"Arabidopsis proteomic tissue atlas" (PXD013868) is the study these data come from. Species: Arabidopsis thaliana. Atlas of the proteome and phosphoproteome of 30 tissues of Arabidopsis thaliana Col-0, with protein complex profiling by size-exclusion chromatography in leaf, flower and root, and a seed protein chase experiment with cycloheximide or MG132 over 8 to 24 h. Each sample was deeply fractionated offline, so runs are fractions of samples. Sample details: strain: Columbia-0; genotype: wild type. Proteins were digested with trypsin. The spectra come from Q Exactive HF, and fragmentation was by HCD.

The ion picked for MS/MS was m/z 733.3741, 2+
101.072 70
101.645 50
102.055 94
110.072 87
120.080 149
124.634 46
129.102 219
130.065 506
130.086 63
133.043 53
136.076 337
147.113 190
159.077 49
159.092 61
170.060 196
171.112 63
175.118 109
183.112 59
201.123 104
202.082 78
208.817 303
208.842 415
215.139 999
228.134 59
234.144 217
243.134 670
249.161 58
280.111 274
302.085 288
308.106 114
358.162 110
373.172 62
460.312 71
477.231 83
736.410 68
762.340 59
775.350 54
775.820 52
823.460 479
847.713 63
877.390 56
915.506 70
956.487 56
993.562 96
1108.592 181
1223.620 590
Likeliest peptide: LEDN[Deamidated]GISFELISK, 99%
Monoisotopic mass: 1464.7348 Da
Matched intensity: 56%
Bond coverage: 8 of 12
Measured neutral mass: 1464.734 Da
Assignments:
102.055  E immonium
120.080  F immonium
129.102  y1-H2O
130.086  y1-NH3
147.113  y1
171.112  internal-GI
183.112  internal-IS-H2O
201.123  internal-IS
215.139  a2
234.144  y2
243.134  b2
358.162  b3
373.172  internal-N[Deamidated]GIS
460.312  y4
477.231  internal-ISFE
823.460  y7
877.390  b8
993.562  y9
1108.592  y10
1223.620  y11